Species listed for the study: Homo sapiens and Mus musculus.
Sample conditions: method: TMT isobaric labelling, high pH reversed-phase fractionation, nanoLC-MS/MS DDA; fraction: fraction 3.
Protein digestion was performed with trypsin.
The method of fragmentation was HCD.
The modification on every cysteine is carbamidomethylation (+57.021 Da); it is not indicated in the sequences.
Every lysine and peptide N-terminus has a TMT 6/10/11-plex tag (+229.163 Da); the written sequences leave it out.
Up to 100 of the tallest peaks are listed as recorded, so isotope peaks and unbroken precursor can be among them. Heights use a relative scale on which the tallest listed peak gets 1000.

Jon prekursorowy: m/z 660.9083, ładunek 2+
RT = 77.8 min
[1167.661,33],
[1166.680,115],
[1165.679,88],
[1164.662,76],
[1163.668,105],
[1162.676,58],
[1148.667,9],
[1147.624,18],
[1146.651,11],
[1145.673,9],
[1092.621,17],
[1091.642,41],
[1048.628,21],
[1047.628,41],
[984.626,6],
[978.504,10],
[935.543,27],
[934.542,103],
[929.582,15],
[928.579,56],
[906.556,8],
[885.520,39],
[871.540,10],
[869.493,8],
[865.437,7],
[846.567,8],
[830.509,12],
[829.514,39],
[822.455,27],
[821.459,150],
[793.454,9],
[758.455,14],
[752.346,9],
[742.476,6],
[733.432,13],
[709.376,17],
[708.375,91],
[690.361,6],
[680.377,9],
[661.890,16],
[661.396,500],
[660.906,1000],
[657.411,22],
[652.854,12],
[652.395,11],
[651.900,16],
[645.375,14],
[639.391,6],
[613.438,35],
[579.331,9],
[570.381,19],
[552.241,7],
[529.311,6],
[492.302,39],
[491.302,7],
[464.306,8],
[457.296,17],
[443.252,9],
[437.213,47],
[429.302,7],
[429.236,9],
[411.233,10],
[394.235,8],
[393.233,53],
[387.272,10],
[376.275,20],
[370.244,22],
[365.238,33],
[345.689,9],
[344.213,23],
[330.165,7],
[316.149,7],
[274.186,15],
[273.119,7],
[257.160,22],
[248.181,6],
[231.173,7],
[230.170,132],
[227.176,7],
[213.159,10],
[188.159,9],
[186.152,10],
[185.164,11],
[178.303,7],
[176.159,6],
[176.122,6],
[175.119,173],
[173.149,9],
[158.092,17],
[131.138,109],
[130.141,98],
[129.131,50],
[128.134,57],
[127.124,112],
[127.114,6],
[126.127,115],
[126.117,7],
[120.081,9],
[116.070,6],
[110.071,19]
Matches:
#1 YVSELILVR	99%
PTMs: only the fixed ones | Elemental formula: C59[13C]4H106N13[15N]O16 | Calculated monoisotopic mass: 1319.8016 Da | Error: +0.4 ppm | Cleavages seen: 8 of 8 | From protein: Platelet-derived growth factor receptor beta (Pdgfrb, P05622) | Measured neutral mass: 1319.802 Da | Order taken from the database: none
What each peak is: {"126.117": "reporter", "126.127": "reporter", "127.124": "reporter", "128.134": "reporter", "129.131": "reporter", "130.141": "reporter", "131.138": "reporter", "158.092": "y1-NH3", "175.119": "y1", "176.122": "y1 13C", "185.164": "int LV-CO", "213.159": "int LV", "227.176": "int LI", "230.170": "tag ion", "231.173": "tag ion 13C", "257.160": "y2-NH3", "274.186": "y2", "316.149": "int VSE", "330.165": "int SEL", "365.238": "a1", "370.244": "y3-NH3", "387.272": "y3", "393.233": "b1", "394.235": "b1 13C", "429.236": "int VSEL", "443.252": "int SELI", "464.306": "a2", "492.302": "b2", "579.331": "b3", "613.438": "y5", "651.900": "p-H2O²⁺", "660.906": "p²⁺", "680.377": "a4", "690.361": "b4-H2O", "708.375": "b4", "709.376": "b4 13C", "742.476": "y6", "821.459": "b5", "822.455": "b5 13C", "829.514": "y7", "928.579": "y8", "929.582": "y8 13C", "934.542": "b6", "935.543": "b6 13C", "1047.628": "b7", "1048.628": "b7 13C"}
Probably co-isolated: NLLSLDFDR/2 at m/z 661.37, with y3 437.213, b2 457.296, y4 552.241, b3 570.381, b4 657.411, y7 865.437, b6 885.520, b8 1147.624